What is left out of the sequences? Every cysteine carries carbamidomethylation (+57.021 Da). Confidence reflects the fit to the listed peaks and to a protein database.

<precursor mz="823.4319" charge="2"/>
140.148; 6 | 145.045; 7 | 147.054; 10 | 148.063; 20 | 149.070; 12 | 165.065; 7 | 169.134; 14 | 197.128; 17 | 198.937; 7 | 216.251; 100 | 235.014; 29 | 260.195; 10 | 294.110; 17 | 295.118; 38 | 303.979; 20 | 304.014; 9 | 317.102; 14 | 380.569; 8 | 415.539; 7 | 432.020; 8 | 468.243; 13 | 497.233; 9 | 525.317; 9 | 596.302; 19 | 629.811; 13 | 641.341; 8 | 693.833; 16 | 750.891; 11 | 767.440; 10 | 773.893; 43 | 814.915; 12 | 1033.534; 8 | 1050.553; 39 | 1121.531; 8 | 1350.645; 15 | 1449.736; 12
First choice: VPVGDQPADIEHQIK (near certain, 99%)
Formula: C72H116N20O24 | Error: +1.3 ppm | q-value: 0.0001 | Source protein: dynamin GTPase (dnm1a, A0A8M9Q2T8)
Fragment ions:
140.148; 6 (unassigned) | 145.045; 7 (unassigned) | 147.054; 10 (unassigned) | 148.063; 20 (unassigned) | 149.070; 12 (unassigned) | 165.065; 7 (unassigned) | 169.134; 14 (a2+) | 197.128; 17 (b2+) | 198.937; 7 (unassigned) | 216.251; 100 (unassigned) | 235.014; 29 (unassigned) | 260.195; 10 (y2+) | 294.110; 17 (unassigned) | 295.118; 38 (unassigned) | 303.979; 20 (unassigned) | 304.014; 9 (unassigned) | 317.102; 14 (unassigned) | 380.569; 8 (unassigned) | 415.539; 7 (unassigned) | 432.020; 8 (unassigned) | 468.243; 13 (b5+) | 497.233; 9 (internal PVGDQ) | 525.317; 9 (y4+) | 596.302; 19 (b6+) | 629.811; 13 (b12++) | 641.341; 8 (unassigned) | 693.833; 16 (b13++) | 750.891; 11 (unassigned) | 767.440; 10 (y6+) | 773.893; 43 (y14++) | 814.915; 12 (p-NH3++) | 1033.534; 8 (y9-NH3+) | 1050.553; 39 (y9+) | 1121.531; 8 (b11+) | 1350.645; 15 (y12+) | 1449.736; 12 (y13+)

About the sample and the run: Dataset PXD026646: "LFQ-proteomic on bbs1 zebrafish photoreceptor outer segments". The sample was taken from Danio rerio. The digestion used trypsin. Recorded with HCD fragmentation (instrument: Q Exactive HF).